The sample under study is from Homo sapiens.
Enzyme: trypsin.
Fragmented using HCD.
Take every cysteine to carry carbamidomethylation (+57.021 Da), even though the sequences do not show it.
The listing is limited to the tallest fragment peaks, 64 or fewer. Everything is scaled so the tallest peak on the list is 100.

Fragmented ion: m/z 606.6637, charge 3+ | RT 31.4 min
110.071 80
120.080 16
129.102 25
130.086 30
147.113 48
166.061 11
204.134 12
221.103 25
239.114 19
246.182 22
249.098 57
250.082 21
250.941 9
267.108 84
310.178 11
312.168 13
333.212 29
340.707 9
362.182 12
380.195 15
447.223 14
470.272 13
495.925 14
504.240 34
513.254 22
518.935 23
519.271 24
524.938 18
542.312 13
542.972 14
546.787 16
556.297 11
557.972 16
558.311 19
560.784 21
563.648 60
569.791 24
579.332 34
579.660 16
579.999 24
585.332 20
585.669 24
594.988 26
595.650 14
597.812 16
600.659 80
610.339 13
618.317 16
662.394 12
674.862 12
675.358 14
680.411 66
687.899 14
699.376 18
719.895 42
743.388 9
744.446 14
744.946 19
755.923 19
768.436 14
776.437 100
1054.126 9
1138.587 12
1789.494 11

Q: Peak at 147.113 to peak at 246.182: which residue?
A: The difference is 99.069, which corresponds to valine (V), residue mass 99.068.

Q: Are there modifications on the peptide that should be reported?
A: Yes, oxidation on M7.

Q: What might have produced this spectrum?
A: EHLDRLM[Oxidation]NLPLHSVK
P(correct): 99%
Also possible: none close

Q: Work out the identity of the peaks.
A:
mz,ion
147.113,y1 +K
246.182,y2 +V
333.212,y3 +S
470.272,y4 +H
680.411,y6 +PL
340.707,y6^2+
662.394,y11^2+
719.895,y12^2+ +D
776.437,y13^2+ +L
563.648,y14^3+ +H
267.108,b2 +EH
380.195,b3 +L
513.254,b8^2+
1138.587,b9 +L
569.791,b9^2+
618.317,b10^2+ +P
674.862,b11^2+ +L
743.388,b12^2+ +H
129.102,y1-H2O
130.086,y1-NH3
519.271,y9-NH3^2+
687.899,y12-CH4SO^2+
249.098,b2-H2O
362.182,b3-H2O
447.223,b7-H2O^2+
504.240,b8-H2O^2+
560.784,b9-H2O^2+
239.114,a2
585.332,precursor-CH4SO^3+
600.659,precursor-H2O^3+
110.071,Imm-H
585.669,precursor-CH4SO^3+ iso1
675.358,b11^2+ iso1